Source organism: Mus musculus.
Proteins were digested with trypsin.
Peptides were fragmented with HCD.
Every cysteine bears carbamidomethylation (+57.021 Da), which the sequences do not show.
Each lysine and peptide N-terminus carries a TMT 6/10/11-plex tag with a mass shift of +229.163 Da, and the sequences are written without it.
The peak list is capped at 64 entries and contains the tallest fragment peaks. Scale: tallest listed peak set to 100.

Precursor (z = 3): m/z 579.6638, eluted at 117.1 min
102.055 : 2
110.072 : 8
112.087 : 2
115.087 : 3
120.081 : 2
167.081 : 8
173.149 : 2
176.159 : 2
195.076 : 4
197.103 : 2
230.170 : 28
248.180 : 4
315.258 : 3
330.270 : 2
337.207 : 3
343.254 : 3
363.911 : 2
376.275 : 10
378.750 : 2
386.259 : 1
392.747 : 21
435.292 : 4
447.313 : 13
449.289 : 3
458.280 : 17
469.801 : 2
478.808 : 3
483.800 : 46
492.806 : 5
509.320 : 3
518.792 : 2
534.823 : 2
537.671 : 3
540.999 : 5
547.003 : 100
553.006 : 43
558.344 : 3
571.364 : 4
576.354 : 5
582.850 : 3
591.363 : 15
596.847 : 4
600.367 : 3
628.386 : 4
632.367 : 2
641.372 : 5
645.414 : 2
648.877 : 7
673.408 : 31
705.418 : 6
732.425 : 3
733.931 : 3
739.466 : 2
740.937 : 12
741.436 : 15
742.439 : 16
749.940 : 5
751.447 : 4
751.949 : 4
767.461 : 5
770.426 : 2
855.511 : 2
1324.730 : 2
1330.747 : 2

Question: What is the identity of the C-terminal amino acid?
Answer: Lysine, symbol K.

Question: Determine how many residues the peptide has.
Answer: It has 11 residues.

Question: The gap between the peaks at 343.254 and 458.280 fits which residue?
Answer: A residue mass of 115.027, that of aspartate (D), matches the observed gap of 115.026.

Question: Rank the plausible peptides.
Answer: IDIGRLS[Phospho]PEAK (prob. 0.99)

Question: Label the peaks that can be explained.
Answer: y1 +K = 376.275, y2 +A = 447.313, y3 +E = 576.354, y4 +P = 673.408, y4^2 = 337.207, b1 +I = 343.254, b2 +D = 458.280, b3 +I = 571.364, b4 +G = 628.386, b5^2 +R = 392.747, b6^2 +L = 449.289, y3-18 = 558.344, y6-98 = 855.511, y8-98^2 = 534.823, y9-98^2 = 591.363, y10-98^2 = 648.877, b5-17 = 767.461, b7-98^2 = 483.800, b9-98^2 = 596.847, b10-98^2 = 632.367, a1 = 315.258, p-98^3 = 547.003, E immonium = 102.055, R-17 immonium = 112.087, tag ion = 230.170

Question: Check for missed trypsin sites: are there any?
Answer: 1 left uncut: after R5.

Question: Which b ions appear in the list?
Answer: b1, b2, b3, b4, b5 and b6.

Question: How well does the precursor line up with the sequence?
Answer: We calculate m/z 579.6619, so the error is +3.2 ppm.